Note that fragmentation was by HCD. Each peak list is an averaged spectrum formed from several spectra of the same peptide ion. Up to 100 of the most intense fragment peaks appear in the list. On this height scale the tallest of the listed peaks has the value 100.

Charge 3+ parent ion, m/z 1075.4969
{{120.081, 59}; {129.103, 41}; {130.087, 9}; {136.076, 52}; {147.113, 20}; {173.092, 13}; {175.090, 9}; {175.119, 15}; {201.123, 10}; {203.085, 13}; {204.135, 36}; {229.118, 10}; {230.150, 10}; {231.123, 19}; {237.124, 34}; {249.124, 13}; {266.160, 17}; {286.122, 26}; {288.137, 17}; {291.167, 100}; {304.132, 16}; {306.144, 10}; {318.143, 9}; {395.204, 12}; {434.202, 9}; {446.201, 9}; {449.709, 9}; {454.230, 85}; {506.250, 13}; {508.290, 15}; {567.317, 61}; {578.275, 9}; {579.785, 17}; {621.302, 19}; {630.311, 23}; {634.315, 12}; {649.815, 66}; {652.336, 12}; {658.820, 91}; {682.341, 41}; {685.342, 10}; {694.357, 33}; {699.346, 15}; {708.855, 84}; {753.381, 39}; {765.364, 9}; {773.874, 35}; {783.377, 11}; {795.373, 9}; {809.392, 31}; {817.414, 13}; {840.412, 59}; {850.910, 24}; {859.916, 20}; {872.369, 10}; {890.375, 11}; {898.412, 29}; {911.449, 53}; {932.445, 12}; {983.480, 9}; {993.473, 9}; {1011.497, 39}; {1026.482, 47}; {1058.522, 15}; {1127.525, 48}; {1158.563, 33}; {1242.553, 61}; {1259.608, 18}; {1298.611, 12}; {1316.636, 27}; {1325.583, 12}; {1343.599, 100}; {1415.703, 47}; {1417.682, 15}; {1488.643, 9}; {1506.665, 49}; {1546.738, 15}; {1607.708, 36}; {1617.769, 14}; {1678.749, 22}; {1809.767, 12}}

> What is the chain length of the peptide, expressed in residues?
30 residues long.

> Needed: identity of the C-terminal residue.
Residue: lysine (K).

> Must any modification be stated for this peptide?
No, nothing to report.

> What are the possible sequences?
KHELGSMDLFTGVMATYTDTDASADLYSGK
Assignment confidence: confident

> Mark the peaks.
291.167 [y3] | 1343.599 [y13] | 658.820 [b12^2] | 454.230 [y4] | 649.815 [b12-H2O^2] | 567.317 [y5] | 1242.553 [y12] | 840.412 [y8] | 120.081 [imm. F] | 911.449 [y9] | 136.076 [imm. Y] | 1506.665 [y14] | 1127.525 [y11] | 1415.703 [b13] | 1026.482 [y10] | 129.103 [y1-H2O] | 682.341 [y6] | 753.381 [y7] | 1011.497 [b9] | 204.135 [y2] | 1607.708 [y15] | 773.874 [b14^2] | 1158.563 [b10] | 809.392 [b15^2] | 898.412 [b8] | 1316.636 [b12] | 286.122 [int. MAT-H2O] | 850.910 [b16-H2O^2] | 630.311 [b11^2] | 1678.749 [y16] | 859.916 [b16^2] | 147.113 [y1] | 621.302 [b11-H2O^2] | 1259.608 [b11] | 288.137 [int. GVM] | 266.160 [b2] | 579.785 [b10^2] | 304.132 [int. MAT] | 699.346 [b13-H2O^2] | 508.290 [b4] | 1546.738 [b14] | 1617.769 [b15] | 249.124 [int. FT] | 173.092 [int. AT] | 203.085 [int. MA] | 506.250 [b9^2] | 932.445 [b17-H2O^2] | 395.204 [b3] | 1809.767 [y17] | 1325.583 [y13-H2O] | 652.336 [b6] | 1298.611 [b12-H2O] | 783.377 [b7] | 201.123 [int. DL-CO] | 306.144 [int. FTG] | 229.118 [int. DL] | 993.473 [b9-H2O] | 1488.643 [y14-H2O] | 175.090 [int. MA-CO] | 130.087 [y1-NH3] | 765.364 [b7-H2O] | 449.709 [b8^2]

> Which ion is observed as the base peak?
m/z 291.167: y3, the last 3 residues (SGK), charge 1+.